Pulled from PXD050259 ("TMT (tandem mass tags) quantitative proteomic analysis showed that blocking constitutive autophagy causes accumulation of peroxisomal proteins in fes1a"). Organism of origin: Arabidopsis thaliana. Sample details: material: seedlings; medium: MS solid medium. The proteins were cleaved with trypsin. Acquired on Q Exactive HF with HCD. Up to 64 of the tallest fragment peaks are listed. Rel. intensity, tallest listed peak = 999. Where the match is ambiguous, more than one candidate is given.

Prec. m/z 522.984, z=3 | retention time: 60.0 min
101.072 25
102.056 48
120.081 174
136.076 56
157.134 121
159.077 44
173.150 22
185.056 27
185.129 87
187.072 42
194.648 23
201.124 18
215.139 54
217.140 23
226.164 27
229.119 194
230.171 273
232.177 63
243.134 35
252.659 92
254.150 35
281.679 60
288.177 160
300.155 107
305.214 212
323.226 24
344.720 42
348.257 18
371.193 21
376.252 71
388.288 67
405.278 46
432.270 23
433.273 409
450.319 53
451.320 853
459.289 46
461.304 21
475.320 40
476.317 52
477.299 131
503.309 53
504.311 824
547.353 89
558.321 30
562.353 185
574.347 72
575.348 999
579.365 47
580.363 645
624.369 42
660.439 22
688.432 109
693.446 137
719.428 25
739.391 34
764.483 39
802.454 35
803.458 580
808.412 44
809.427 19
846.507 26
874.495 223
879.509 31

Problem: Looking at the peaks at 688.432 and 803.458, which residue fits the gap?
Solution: It works out to 115.026, which fits aspartate (D) (residue mass 115.027).

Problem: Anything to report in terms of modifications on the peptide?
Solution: Yes, as follows: a TMTpro tag on the N-terminus and a TMTpro tag on K9.

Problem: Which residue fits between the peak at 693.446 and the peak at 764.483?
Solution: For a gap of 71.037, the match is alanine (A), with residue mass 71.037.

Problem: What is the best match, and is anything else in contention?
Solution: (tmtpro)-QAALDALEK(tmtpro)
Match probability: 99%
Also possible: none

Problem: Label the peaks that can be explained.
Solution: 101.072: Q immonium, 102.056: E immonium, 157.134: AL-CO internal, 159.077: DA-CO internal, 185.129: AL internal, 187.072: DA internal, 201.124: LD-CO internal, 215.139: LE-CO internal, 226.164: y(1)++, 229.119: LD internal, 243.134: LE internal, 281.679: y(2)-H2O++, 300.155: ALD internal, 305.214: intact tag, 371.193: AALD internal, 405.278: a(1)+, 433.273: b(1)+, 451.320: y(1)+, 476.317: a(2)+, 504.311: b(2)+, 547.353: a(3)+, 558.321: b(3)-NH3+, 562.353: y(2)-H2O+, 575.348: b(3)+, 580.363: y(2)+, 660.439: a(4)+, 688.432: b(4)+, 693.446: y(3)+, 764.483: y(4)+, 803.458: b(5)+, 846.507: a(6)+, 874.495: b(6)+, 879.509: y(5)+

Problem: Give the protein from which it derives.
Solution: Ribonuclease TUDOR 1 (TSN1, Q8VZG7), residues 947 to 955; it is shared, with other genes numbering 4.

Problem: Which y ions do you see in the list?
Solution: y1, y2, y3, y4 and y5.